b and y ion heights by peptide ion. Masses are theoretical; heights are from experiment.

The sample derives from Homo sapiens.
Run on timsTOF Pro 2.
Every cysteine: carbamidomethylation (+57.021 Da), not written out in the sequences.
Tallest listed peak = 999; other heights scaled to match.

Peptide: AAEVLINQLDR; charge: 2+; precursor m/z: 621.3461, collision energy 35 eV
272.1241	683 "b3+"
645.3315	453 "y5+"
758.4155	697 "y6+"
871.4996	315 "y7+"
970.5680	999 "y8+"

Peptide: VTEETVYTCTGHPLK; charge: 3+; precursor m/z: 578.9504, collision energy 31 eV
330.1660	292 "b3+"
357.2496	432 "y3+"
457.2317	498 "y8++"
459.2086	372 "b4+"
494.3085	172 "y4+"
538.7633	567 "y9++"
551.3300	521 "y5+"
560.2562	283 "b5+"
588.2975	601 "y10++"
638.8214	444 "y11++"
652.3777	504 "y6+"
659.3246	676 "b6+"
703.3427	999 "y12++"
767.8640	467 "y13++"
794.8693	292 "b14++"
812.4083	432 "y7+"
818.3878	776 "y14++"
822.3880	258 "b7+"
913.4560	670 "y8+"
1076.5193	690 "y9+"
1175.5878	355 "y10+"
1405.6780	166 "y12+"

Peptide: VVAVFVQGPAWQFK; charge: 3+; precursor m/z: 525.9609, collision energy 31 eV
270.1812	453 "b3+"
294.1812	679 "y2+"
369.2496	583 "b4+"
388.7081	619 "y6++"
417.2189	553 "y7++"
422.2398	300 "y3+"
516.3181	999 "b5+"
608.3191	649 "y4+"
615.3865	426 "b6+"
679.3562	230 "y5+"
776.4090	686 "y6+"
833.4305	443 "y7+"
961.4890	406 "y8+"
1060.5575	313 "y9+"
1207.6259	236 "y10+"

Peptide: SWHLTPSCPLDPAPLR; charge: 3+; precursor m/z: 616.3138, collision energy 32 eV
361.6847	328 "b6++"
385.2558	285 "y3+"
411.1775	253 "b3+"
439.7584	339 "y8++"
456.2929	209 "y4+"
519.7737	322 "y9++"
524.2616	244 "b4+"
533.7424	343 "b9++"
553.3456	999 "y5+"
590.2844	276 "b10++"
625.3093	515 "b5+"
647.7979	341 "b11++"
668.3726	296 "y6+"
722.3621	404 "b6+"
781.4567	198 "y7+"
878.5094	237 "y8+"
880.4510	82 "y15++"
969.4247	136 "b8+"
1038.5400	209 "y9+"
1294.5885	99 "b11+"

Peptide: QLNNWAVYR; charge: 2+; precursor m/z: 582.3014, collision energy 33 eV
242.1499	360 "b2+"
338.1823	428 "y2+"
356.1928	286 "b3+"
437.2507	501 "y3+"
508.2878	912 "y4+"
656.3151	79 "b5+"
694.3671	999 "y5+"
727.3522	181 "b6+"
808.4100	596 "y6+"
826.4206	233 "b7+"
922.4530	399 "y7+"
1035.5370	268 "y8+"

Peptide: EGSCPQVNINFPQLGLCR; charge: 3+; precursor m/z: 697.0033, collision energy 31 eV
505.2551	999 "y4+"
609.3266	821 "y10++"
746.3978	597 "y6+"
758.3138	520 "b7+"
843.4506	573 "y7+"
908.4532	337 "y15++"
1099.4836	816 "b10+"

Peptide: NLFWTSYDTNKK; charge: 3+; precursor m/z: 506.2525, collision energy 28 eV
375.2027	538 "b3+"
490.2984	532 "y4+"
571.7775	684 "y9++"
605.3253	782 "y5+"
645.3117	999 "y10++"
768.3887	586 "y6+"
855.4207	684 "y7+"
912.4250	440 "b7+"
956.4683	472 "y8+"
1142.5476	407 "y9+"
1289.6161	266 "y10+"

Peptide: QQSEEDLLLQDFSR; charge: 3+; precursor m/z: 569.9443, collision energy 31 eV
262.1510	382 "y2+"
326.6561	445 "y5++"
409.2194	705 "y3+"
473.1991	480 "b4+"
524.2463	896 "y4+"
652.3049	931 "y5+"
717.2686	537 "b6+"
765.3890	999 "y6+"
830.3527	374 "b7+"
878.4730	377 "y7+"
943.4367	274 "b8+"